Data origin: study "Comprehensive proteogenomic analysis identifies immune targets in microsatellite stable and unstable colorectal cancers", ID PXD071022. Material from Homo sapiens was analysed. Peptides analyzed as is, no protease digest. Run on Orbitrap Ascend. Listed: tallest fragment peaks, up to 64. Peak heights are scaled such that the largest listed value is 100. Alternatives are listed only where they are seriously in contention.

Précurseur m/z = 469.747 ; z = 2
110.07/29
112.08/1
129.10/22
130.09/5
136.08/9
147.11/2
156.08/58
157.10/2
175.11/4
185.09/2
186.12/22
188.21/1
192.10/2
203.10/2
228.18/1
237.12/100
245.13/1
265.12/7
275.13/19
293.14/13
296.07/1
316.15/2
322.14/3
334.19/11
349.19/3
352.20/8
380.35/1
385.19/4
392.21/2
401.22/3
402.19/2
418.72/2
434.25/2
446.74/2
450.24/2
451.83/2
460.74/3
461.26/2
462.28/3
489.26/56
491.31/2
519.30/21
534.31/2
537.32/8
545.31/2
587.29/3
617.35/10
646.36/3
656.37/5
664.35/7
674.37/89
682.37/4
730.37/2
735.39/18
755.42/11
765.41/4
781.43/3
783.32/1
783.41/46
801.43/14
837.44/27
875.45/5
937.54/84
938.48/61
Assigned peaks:
110.07: Imm-H
136.08: Imm-Y
156.08: y1
186.12: GK internal
237.12: a2
245.13: y4^2
265.12: b2
275.13: y2-H2O
293.14: y2
322.14: b3
334.19: PVH internal
349.19: YGK internal
392.21: y3
450.24: b4
460.74: parent-H2O^2
462.28: KPVH internal
489.26: y4
617.35: y5
646.36: b6
674.37: y6
755.42: a7
765.41: b7-H2O
783.41: b7
837.44: y7
938.48: parent
Likeliest peptide: TYGKPVHH [very high]
Molecular formula: C43H63N13O11 | Calculated monoisotopic mass: 937.4770 Da | Matched intensity: 70% | Protein: Large ribosomal subunit protein eL15 (RPL15, P61313) | Neutral mass: 937.479 Da | Order taken from the database: none